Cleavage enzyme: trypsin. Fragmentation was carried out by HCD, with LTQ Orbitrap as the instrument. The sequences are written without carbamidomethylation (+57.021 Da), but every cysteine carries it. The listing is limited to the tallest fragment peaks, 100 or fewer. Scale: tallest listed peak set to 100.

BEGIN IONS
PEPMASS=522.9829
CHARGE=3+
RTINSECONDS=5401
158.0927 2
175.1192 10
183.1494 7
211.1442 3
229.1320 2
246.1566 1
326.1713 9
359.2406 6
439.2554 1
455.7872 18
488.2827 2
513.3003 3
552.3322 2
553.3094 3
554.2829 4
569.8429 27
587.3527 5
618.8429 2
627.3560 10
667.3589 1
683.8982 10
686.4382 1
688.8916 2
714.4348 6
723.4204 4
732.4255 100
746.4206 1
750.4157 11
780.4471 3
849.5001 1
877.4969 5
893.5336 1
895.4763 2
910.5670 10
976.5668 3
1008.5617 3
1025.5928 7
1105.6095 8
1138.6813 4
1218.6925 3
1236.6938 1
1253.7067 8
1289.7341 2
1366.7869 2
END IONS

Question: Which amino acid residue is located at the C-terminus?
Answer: Arginine (R)

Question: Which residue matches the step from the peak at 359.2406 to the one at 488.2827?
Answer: Peak-to-peak difference 129.0421; matches glutamate (E), residue mass 129.0426.

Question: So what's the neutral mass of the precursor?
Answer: 1565.927 Da, the result of (m/z minus 1.00728) times 3.

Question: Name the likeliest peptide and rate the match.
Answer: (+32.06)-APLDLDK(+32.06)YVEIAR
ID confidence: 90%

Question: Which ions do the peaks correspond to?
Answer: 175.1192 y(1), 246.1566 y(2), 359.2406 y(3), 488.2827 y(4), 587.3527 y(5), 750.4157 y(6), 910.5670 y(7), 455.7872 y(7)++, 1025.5928 y(8), 513.3003 y(8)++, 1138.6813 y(9), 569.8429 y(9)++, 1253.7067 y(10), 627.3560 y(10)++, 1366.7869 y(11), 683.8982 y(11)++, 732.4255 y(12)++, 158.0927 y(1)-NH3, 229.1320 y(2)-NH3, 893.5336 y(7)-NH3, 1008.5617 y(8)-NH3, 618.8429 y(10)-NH3++, 723.4204 y(12)-H2O++, 183.1494 int PL-CO, 211.1442 int PL, 326.1713 int PLD, 439.2554 int PLDL, 552.3322 int LDK(+32.06)Y, 554.2829 int PLDLD, 714.4348 int PLDLDK(+32.06)

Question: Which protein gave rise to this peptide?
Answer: Serine/threonine-protein phosphatase 6 catalytic subunit (Ppp6c, Q9CQR6), residues 2 to 14.